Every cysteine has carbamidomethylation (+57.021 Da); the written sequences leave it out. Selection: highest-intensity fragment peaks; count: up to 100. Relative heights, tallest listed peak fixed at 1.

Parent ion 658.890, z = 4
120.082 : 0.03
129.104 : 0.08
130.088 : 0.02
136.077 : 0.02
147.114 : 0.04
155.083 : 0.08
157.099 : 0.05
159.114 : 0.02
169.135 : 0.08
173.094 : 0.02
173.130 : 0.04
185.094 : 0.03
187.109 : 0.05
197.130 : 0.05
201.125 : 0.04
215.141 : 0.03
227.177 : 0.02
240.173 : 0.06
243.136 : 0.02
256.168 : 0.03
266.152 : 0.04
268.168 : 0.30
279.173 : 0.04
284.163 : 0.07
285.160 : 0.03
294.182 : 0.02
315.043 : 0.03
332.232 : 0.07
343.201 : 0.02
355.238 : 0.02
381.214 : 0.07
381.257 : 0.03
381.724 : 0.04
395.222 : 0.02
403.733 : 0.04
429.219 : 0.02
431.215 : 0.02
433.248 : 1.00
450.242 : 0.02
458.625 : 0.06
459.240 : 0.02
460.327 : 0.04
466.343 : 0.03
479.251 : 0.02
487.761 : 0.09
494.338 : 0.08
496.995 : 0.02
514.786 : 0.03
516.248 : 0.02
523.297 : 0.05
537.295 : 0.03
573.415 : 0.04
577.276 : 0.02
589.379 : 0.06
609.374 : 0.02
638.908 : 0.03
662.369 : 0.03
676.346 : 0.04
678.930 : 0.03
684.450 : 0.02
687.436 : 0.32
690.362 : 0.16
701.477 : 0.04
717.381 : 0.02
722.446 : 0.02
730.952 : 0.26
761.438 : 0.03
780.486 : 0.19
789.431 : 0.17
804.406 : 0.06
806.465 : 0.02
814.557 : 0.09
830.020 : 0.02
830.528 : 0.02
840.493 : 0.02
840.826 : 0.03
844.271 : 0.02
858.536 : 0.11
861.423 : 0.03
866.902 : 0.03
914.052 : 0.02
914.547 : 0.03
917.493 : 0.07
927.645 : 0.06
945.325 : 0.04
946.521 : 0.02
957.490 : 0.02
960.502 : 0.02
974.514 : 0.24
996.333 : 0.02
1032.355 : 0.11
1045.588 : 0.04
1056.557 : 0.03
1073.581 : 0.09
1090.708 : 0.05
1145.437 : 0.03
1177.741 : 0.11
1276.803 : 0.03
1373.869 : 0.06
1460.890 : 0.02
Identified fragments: F immonium = 120.082, y1-H2O = 129.104, y1-NH3 = 130.088, Y immonium = 136.077, y1 = 147.114, int GV = 157.099, int VS-CO = 159.114, int PV-CO = 169.135, a2 = 173.130, int SP = 185.094, int VS = 187.109, int PV = 197.130, b2 = 201.125, int LL = 227.177, int GVV = 256.168, int VSP-H2O = 266.152, int VSP = 284.163, int VQG = 285.160, y3 = 332.232, int GVVS = 343.201, int LLQ = 355.238, b7²⁺ = 395.222, b8-H2O²⁺ = 450.242, y12³⁺ = 458.625, y4 = 460.327, b9-NH3²⁺ = 479.251, b9²⁺ = 487.761, b10²⁺ = 537.295, y5 = 573.415, y10²⁺ = 589.379, y11²⁺ = 638.908, a6 = 662.369, y12-NH3²⁺ = 678.930, y6-NH3 = 684.450, y12²⁺ = 687.436, b6 = 690.362, y6 = 701.477, y13-NH3²⁺ = 722.446, y13²⁺ = 730.952, a7 = 761.438, y14²⁺ = 780.486, b7 = 789.431, y7 = 814.557, y15²⁺ = 830.020, y15²⁺ M+1 = 830.528, y23³⁺ = 840.493, y23³⁺ M+1 = 840.826, y16²⁺ = 858.536, y17-NH3²⁺ = 914.052, y17-NH3²⁺ M+1 = 914.547, b8 = 917.493, y8 = 927.645, a9 = 946.521, b9-NH3 = 957.490, b9 = 974.514, a10 = 1045.588, b10-NH3 = 1056.557, b10 = 1073.581, y9 = 1090.708, y10 = 1177.741, y11 = 1276.803, y12 = 1373.869, y13 = 1460.890
Peptide: LSFRGEVQGVVSPVSYLLQLKGKK
Estimated probability: 99%
Monoisotopic mass: 2631.5112 Da; Share of listed intensity explained: 59%; Protein's organism: Homo sapiens; Neutral mass: 2631.531 Da

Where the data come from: This one is from Homo sapiens. Proteins were cut into peptides with trypsin. MS/MS fragmentation: HCD.